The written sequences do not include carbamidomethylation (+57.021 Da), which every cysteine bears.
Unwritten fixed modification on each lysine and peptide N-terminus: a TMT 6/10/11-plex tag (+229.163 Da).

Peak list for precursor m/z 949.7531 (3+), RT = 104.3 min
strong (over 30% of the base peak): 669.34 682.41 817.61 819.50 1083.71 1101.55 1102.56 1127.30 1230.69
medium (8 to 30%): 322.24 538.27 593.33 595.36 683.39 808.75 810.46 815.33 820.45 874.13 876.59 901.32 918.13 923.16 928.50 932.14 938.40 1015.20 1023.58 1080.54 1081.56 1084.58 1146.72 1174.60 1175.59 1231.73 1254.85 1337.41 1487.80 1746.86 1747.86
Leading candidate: M(+15.99)ESPEPEESQDEIYQQSGSEFR
Certainty: 90%
Molecular formula: C116[13C]4H180N29[15N]O48S
Theoretical neutral mass: 2846.2392 Da
Precursor error: -0.6 ppm
Backbone bonds with an ion: 12 of 21
From protein: Membrane-associated phosphatidylinositol transfer protein 2 (Pitpnm2, Q6ZPQ6)
Location: 372-393
Taxon: Mus musculus
Residues whose order the peaks leave open: M1-S3, P4-E5, P6-E8, S9-E12, S19-E20
Interpreted peaks:
322.24	y2
538.27	y4
593.33	b3
595.36	y5
682.41	y6
683.39	y6 M+1
810.46	y7
817.61	b12++
819.50	b5
820.45	b5 M+1
874.13	b13++
938.40	y8
1015.20	y17++
1083.71	b16++
1101.55	y9
1102.56	y9 M+1
1127.30	b17++
1146.72	b18-H2O++
1174.60	b8
1175.59	b8 M+1
1254.85	b20-H2O++
1337.41	b21++
1746.86	b13
1747.86	b13 M+1

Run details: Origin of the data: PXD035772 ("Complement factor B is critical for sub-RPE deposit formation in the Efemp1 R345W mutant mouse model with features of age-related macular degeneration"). The sample originates from Mus musculus. Proteins were proteolysed with trypsin. Fragment spectra were generated by CID and measured on Orbitrap Fusion Lumos. Fragments were measured at unit resolution, so match them within 0.5 m/z.